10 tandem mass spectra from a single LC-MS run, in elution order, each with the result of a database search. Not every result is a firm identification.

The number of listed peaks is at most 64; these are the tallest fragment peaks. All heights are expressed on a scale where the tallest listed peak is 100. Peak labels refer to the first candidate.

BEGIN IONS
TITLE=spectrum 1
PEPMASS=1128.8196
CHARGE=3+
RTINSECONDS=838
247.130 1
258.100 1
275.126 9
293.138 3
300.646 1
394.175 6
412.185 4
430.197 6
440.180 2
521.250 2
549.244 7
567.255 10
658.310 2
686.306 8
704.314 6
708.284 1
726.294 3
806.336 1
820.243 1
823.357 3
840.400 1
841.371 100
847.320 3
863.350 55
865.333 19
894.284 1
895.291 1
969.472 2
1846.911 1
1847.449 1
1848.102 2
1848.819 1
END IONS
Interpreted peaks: nothing assigned
Plausible peptides: unknown
Neutral mass: 3383.437 Da

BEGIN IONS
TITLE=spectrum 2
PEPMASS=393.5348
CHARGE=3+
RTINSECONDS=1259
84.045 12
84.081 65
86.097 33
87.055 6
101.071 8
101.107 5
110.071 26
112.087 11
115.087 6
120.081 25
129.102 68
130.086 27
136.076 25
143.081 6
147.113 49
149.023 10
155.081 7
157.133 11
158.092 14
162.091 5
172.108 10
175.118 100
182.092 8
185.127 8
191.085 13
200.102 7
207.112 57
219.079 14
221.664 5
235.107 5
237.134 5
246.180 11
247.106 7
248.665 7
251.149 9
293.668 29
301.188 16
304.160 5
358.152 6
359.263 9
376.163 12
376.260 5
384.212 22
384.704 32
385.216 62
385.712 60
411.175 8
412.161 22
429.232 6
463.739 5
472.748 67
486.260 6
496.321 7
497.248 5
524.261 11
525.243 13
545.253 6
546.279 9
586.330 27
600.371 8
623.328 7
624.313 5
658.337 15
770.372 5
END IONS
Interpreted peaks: 84.05 = immonium Q-NH3; 101.07 = immonium Q; 112.09 = immonium R-NH3; 120.08 = immonium F; 158.09 = y1-NH3; 175.12 = y1; 207.11 = a2; 235.11 = b2; 385.71 = y6²⁺; 429.23 = y7²⁺; 463.74 = y8-H2O²⁺; 472.75 = y8²⁺; 546.28 = y9²⁺
Plausible peptides: {"SFSSQRPVDR": "fairly confident, 95%"}
Monoisotopic mass: 1177.5840 Da | Error: -1.2 ppm | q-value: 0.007 | Neutral mass: 1177.583 Da

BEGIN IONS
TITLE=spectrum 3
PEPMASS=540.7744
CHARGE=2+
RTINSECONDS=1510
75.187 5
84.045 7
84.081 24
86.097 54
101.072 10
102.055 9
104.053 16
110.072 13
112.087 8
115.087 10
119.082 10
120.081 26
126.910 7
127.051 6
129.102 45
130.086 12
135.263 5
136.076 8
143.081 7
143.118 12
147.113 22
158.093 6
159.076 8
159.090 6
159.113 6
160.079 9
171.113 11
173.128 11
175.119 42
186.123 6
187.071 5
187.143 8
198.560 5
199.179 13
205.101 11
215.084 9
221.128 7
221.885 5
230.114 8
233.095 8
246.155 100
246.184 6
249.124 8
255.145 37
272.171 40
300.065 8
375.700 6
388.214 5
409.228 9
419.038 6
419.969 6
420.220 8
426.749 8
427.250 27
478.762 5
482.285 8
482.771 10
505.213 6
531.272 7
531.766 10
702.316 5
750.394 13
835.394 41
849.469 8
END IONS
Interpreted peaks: nothing assigned
Plausible peptides: not identified
Neutral mass: 1079.534 Da

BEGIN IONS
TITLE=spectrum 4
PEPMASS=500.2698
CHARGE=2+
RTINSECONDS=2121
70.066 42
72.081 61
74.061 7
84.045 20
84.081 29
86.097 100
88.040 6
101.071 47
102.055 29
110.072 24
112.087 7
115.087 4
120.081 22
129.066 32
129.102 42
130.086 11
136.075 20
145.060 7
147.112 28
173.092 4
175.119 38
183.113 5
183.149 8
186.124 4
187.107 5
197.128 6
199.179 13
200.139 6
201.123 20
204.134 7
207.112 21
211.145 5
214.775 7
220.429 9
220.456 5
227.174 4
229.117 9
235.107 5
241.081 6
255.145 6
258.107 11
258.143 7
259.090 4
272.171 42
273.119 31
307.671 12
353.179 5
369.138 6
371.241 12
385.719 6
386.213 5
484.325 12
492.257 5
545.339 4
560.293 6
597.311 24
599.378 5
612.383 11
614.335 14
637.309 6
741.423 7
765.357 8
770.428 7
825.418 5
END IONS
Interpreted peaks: nothing assigned
Plausible peptides: not identified
Neutral mass: 998.525 Da

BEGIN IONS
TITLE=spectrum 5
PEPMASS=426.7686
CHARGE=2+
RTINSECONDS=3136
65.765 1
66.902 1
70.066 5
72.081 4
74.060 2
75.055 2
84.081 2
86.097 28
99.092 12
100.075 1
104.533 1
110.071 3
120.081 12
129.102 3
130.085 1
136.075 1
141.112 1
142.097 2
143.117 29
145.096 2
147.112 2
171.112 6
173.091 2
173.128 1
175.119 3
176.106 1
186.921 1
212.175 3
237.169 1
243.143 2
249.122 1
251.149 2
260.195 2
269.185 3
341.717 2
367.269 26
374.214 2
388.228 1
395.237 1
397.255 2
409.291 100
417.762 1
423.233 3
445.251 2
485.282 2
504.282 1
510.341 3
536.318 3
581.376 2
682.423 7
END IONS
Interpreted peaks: nothing assigned
Plausible peptides: unidentified
Neutral mass: 851.523 Da

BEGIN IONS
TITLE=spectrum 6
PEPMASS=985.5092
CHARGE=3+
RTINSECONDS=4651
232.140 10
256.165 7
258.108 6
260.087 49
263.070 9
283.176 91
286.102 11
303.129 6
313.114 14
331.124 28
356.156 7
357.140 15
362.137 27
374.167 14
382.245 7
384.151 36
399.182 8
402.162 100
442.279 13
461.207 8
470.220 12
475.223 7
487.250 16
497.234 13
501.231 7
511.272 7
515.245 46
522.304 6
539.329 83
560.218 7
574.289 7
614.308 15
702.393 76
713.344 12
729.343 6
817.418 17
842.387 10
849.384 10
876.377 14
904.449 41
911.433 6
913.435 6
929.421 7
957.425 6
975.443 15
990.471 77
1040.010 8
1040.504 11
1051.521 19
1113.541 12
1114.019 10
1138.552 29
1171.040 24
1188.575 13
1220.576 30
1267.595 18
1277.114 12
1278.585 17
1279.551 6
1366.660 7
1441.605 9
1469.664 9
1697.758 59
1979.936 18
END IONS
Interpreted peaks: nothing assigned
Plausible peptides: unassigned
Neutral mass: 2953.506 Da
Several fragments fit a peptide of similar m/z: SGDAAIVDM[+15.9949]VPGKPMCVESFSDYPPLGR/3 at m/z 985.46, with 232.14 = y2; 260.09 = b3; 331.12 = b4; 402.16 = b5; 442.28 = y4; 515.25 = b6; 539.33 = y5; 702.39 = y6; 729.34 = b8; 817.42 = y7; 876.38 = b9; 904.45 = y8; 975.44 = b10; 1051.52 = y9; 1138.55 = y10; 1267.60 = y11; 1366.66 = y12; 1469.66 = y13; 1697.76 = y15; 1979.94 = y18

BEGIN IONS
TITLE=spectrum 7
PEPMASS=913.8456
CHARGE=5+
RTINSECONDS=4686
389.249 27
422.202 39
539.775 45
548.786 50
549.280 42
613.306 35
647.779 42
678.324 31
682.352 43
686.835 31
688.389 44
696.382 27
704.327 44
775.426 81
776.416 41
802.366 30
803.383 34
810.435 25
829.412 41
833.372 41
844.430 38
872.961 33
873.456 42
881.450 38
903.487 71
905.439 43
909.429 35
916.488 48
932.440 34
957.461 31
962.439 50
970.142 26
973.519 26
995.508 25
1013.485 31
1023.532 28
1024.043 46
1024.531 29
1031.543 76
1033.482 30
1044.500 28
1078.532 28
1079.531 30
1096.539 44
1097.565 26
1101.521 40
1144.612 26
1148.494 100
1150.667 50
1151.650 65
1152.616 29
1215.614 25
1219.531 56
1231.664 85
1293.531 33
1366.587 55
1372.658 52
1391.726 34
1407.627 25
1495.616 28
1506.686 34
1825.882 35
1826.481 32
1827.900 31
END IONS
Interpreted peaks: nothing assigned
Plausible peptides: unidentified
Neutral mass: 4564.192 Da

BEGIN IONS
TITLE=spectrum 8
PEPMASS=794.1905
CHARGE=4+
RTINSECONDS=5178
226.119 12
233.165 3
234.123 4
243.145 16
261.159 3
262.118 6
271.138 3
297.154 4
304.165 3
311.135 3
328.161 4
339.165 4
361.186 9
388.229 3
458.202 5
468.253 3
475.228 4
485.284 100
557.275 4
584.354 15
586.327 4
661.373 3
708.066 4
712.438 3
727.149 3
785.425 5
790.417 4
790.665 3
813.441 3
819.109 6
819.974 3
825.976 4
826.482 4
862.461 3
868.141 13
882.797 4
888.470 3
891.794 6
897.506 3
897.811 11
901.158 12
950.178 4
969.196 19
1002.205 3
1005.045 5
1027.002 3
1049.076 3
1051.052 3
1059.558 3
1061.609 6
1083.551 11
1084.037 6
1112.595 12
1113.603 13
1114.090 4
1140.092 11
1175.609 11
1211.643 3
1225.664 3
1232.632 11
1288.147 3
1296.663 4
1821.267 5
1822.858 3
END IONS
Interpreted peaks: nothing assigned
Plausible peptides: no reliable match
Neutral mass: 3172.733 Da

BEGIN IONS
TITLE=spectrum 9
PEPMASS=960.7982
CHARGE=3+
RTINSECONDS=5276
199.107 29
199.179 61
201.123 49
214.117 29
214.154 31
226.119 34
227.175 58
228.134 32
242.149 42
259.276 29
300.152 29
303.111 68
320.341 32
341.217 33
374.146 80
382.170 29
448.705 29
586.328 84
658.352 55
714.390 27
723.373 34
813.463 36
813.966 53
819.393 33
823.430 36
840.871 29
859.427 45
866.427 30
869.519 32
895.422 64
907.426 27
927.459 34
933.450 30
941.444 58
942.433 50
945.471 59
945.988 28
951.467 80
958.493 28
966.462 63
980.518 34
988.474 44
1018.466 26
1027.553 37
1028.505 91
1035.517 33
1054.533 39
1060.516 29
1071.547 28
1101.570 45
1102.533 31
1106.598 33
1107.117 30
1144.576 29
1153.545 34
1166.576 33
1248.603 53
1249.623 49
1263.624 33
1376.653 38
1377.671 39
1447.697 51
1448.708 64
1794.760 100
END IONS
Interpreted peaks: nothing assigned
Plausible peptides: no confident match
Neutral mass: 2879.373 Da

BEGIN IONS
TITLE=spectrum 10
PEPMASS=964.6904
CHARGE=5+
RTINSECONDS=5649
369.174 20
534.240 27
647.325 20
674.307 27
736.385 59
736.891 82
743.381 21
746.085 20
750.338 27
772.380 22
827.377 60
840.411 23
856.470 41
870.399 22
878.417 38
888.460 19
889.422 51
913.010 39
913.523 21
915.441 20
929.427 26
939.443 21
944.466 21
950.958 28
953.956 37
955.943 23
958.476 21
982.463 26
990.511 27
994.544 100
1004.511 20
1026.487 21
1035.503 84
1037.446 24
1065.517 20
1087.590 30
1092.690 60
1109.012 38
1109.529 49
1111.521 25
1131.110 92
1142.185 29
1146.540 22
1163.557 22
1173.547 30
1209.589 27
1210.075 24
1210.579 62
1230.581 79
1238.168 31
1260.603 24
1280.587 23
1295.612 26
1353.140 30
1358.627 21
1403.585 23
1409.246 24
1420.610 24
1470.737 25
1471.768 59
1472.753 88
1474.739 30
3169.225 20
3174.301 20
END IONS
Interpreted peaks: nothing assigned
Plausible peptides: no reliable match
Neutral mass: 4818.416 Da

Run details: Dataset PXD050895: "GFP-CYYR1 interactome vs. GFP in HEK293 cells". The sample was obtained from Homo sapiens. Sample conditions: strain: HEK293; material: cell lysate; extract: GFP-Trap affinity pull-down. The digest was prepared with trypsin. Fragment spectra were generated by HCD and measured on Q Exactive HF-X.